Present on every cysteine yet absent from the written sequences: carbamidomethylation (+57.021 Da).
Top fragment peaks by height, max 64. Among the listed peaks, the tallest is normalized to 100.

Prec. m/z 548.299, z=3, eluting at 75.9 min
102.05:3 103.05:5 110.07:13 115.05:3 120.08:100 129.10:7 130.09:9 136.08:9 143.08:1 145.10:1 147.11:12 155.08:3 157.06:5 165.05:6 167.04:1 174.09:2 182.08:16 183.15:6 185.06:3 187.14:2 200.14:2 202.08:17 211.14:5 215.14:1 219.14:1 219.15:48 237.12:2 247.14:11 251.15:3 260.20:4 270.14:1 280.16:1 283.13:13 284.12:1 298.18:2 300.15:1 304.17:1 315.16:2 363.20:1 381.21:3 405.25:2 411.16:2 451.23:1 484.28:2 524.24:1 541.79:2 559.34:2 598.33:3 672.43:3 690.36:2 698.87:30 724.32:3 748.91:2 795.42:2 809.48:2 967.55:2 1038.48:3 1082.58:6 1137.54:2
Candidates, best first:
1. FVSNIDGTHLAEVLK (confidence 99%)
Modifications: none | Molecular formula: C74H119N19O23 | Intensity explained: 73% | Bonds covered: 9 of 14 | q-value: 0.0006 | Taxon: Brugia malayi | Measured neutral mass: 1641.875 Da | Peptide ends: one end was not made by the enzyme
Peak labels: 102.05: E immonium | 110.07: H immonium | 120.08: F immonium | 129.10: y1-H2O | 130.09: y1-NH3 | 147.11: y1 | 174.09: int. SN-CO | 202.08: int. SN | 219.15: a2 | 247.14: b2 | 251.15: int. HL | 260.20: y2 | 300.15: int. AEV | 315.16: int. SNI | 405.25: y7++ | 411.16: int. DGTH | 451.23: int. HLAE | 484.28: y9++ | 541.79: y10++ | 559.34: y5 | 598.33: y11++ | 672.43: y6 | 690.36: y13-NH3++ | 698.87: y13++ | 809.48: y7 | 967.55: y9 | 1082.58: y10

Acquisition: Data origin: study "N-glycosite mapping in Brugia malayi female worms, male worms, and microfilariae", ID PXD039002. The biological material was derived from Brugia malayi. Sample details: material: whole worms; time: adult female; treatment: PNGase F deglycosylation in 18O water; extract: total tryptic peptides (no enrichment). The protease used was trypsin. Fragmentation by HCD; spectra measured on Q Exactive.